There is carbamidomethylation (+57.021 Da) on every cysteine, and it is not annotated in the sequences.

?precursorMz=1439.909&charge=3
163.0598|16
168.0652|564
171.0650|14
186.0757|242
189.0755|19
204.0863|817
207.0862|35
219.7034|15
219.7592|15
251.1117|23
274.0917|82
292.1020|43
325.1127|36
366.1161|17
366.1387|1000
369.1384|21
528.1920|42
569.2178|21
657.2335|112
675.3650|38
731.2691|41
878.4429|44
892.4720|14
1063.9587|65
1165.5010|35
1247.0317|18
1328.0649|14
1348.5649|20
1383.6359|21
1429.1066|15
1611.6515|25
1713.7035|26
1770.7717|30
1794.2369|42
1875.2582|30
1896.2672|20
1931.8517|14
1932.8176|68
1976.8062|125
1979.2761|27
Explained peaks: no assignments
Rank 1: unassigned

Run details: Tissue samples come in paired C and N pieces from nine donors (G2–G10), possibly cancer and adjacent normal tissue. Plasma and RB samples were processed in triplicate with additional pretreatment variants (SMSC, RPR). Digestion protease: trypsin. Fragment ions were generated by HCD.